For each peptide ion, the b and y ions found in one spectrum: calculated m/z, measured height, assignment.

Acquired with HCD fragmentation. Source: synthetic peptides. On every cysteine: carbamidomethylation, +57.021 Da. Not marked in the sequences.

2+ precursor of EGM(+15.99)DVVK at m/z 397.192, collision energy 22
147.113/100 = y1
187.071/1 = b2
246.181/95 = y2
304.160/17 = y5^2
332.670/9 = y6^2
345.250/24 = y3
460.277/49 = y4
548.202/2 = b5
607.312/9 = y5
664.333/9 = y6

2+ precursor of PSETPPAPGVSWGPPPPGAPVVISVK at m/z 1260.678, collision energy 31
246.181/2 = y2
314.135/2 = b3
333.213/10 = y3
415.182/6 = b4
446.297/7 = y4
512.235/3 = b5
545.366/6 = y5
680.325/29 = b7
741.487/18 = y7
921.020/17 = y19^2
933.468/10 = b10
956.538/2 = y20^2
966.598/7 = y10
1020.500/2 = b11
1053.591/100 = y22^2
1063.651/13 = y11
1104.115/2 = y23^2
1160.704/17 = y12
1206.579/5 = b12
1257.757/34 = y13
1263.600/8 = b13
1314.778/24 = y14
1500.857/9 = y15
1587.889/12 = y16
1779.870/2 = b19
1841.032/18 = y19

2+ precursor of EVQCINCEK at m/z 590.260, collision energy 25
147.113/8 = y1
229.118/19 = b2
276.155/8 = y2
332.160/1 = y5^2
357.177/9 = b3
412.175/7 = y6^2
436.186/23 = y3
476.205/85 = y7^2
517.208/5 = b4
525.739/7 = y8^2
550.229/100 = y4
630.292/2 = b5
663.313/43 = y5
744.334/1 = b6
823.344/88 = y6
904.365/1 = b7
951.402/41 = y7
1033.408/1 = b8
1050.471/1 = y8

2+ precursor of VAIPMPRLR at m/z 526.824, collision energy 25
171.113/24 = b2
175.119/17 = y1
284.197/16 = b3
381.250/3 = b4
385.229/100 = y6^2
441.771/27 = y7^2
477.289/9 = y8^2
541.357/10 = y4
672.397/7 = y5
765.444/3 = b7
769.450/75 = y6
878.528/11 = b8

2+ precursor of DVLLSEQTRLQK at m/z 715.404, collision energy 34
147.113/11 = y1
215.103/84 = b2
275.171/3 = y2
328.187/66 = b3
387.235/1 = y6^2
388.255/4 = y3
441.271/7 = b4
451.756/2 = y7^2
495.272/12 = y8^2
528.303/3 = b5
544.357/5 = y4
551.814/16 = y9^2
608.356/21 = y10^2
645.404/13 = y5
657.891/3 = y11^2
773.463/18 = y6
902.505/23 = y7
989.537/100 = y8
1042.553/3 = b9
1102.621/44 = y9
1155.637/2 = b10
1215.706/14 = y10
1283.695/3 = b11

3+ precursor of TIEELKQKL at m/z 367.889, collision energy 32
132.102/51 = y1
215.139/100 = b2
258.679/6 = y4^2
260.197/42 = y2
315.221/12 = y5^2
379.742/5 = y6^2
388.255/29 = y3
444.263/20 = y7^2
516.350/70 = y4
629.434/39 = y5
758.477/23 = y6
887.520/31 = y7

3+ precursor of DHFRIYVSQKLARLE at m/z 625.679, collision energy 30
148.060/23 = y1
253.093/30 = b2
261.145/2 = y2
278.635/3 = b4^2
335.177/6 = b5^2
365.235/14 = y6^2
400.162/4 = b3
416.709/43 = b6^2
466.243/27 = b7^2
472.780/19 = y8^2
488.283/44 = y4
509.759/19 = b8^2
522.314/3 = y9^2
573.788/7 = b9^2
601.367/100 = y5
603.846/5 = y10^2
637.836/14 = b10^2
669.347/11 = b5
694.378/10 = b11^2
729.462/52 = y6
729.896/4 = b12^2
738.438/5 = y12^2
811.972/34 = y13^2
832.410/18 = b6
857.520/14 = y7
931.478/24 = b7
944.552/25 = y8
1018.510/12 = b8
1043.621/6 = y9
1146.569/13 = b9

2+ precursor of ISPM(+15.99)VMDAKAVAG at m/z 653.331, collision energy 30
147.076/7 = y2
201.123/7 = b2
246.145/3 = y3
316.174/2 = y7^2
445.212/3 = b4
445.277/3 = y5
504.746/3 = y10^2
516.314/5 = y6
530.762/2 = b10^2
544.280/2 = b5
553.273/100 = y11^2
596.789/4 = y12^2
631.341/6 = y7
762.381/10 = y8
861.450/12 = y9
1008.485/4 = y10
1105.538/4 = y11